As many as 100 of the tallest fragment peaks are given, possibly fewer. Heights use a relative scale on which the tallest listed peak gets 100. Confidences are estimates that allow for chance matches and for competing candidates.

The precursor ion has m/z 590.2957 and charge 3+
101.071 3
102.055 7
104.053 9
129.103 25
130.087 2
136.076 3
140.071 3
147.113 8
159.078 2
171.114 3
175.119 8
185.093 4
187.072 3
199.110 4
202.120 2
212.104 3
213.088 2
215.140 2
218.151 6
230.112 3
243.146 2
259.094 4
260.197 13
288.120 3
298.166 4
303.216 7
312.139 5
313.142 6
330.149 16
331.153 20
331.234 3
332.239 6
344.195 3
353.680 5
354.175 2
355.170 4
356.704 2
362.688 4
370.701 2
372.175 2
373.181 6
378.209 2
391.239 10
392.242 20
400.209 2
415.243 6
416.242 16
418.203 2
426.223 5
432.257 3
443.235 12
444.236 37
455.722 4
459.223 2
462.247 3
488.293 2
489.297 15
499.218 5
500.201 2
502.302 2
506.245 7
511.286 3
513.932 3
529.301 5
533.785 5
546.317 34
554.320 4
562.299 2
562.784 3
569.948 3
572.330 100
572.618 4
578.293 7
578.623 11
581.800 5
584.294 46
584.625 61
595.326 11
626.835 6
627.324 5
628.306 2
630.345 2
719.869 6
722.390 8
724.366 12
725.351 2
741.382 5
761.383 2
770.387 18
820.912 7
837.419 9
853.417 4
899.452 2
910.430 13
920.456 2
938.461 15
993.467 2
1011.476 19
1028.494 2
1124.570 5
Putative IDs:
1) QTTGEKITGEEYEKR	0.99
Mods: none
Molecular formula: C74H121N21O29
Calculated mass: 1767.8639 Da
Explained intensity: 39%
Source protein: CBS domain-containing protein (ehaS, Q6LX86)
Location: 156-170
Order taken from the database: G4-E5
Peak annotations: a1 (101.07) | imm(E) (102.06) | imm(Y) (136.08) | y1 (175.12) | a2 (202.12) | b2-H2O (212.10) | b2-NH3 (213.09) | b2 (230.11) | internal TGE (288.12) | y4(2+) (298.17) | y2 (303.22) | y5-H2O(2+) (353.68) | y5-NH3(2+) (354.18) | y5(2+) (362.69) | b7-H2O(2+) (370.70) | y6-H2O(2+) (418.20) | y3 (432.26) | y7(2+) (455.72) | b5-H2O (499.22) | b5-NH3 (500.20) | y8(2+) (506.25) | y13(3+) (513.93) | y9(2+) (562.78) | y4-NH3 (578.29) | precursor-H2O(3+) (584.29) | precursor-NH3(3+) (584.63) | y4 (595.33) | y10(2+) (626.84) | b6-H2O (627.32) | b6-NH3 (628.31) | y12(2+) (719.87) | y5 (724.37) | b7-NH3 (741.38) | y13-H2O(2+) (761.38) | y13(2+) (770.39) | y14(2+) (820.91) | y6 (853.42) | b9-NH3 (899.45) | y7 (910.43) | y8-H2O (993.47) | y8 (1011.48) | b10-NH3 (1028.49) | y9 (1124.57)

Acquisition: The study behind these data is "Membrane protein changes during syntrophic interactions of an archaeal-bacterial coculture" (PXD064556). Organisms in this study: Nitratidesulfovibrio vulgaris str. Hildenborough and Methanococcus maripaludis S2. The sample: material: whole cells; medium: CCMA medium, anaerobic, 37 °C; time: stationary phase. The proteins underwent trypsin digestion. Spectra from Orbitrap Exploris 480, fragmentation method HCD.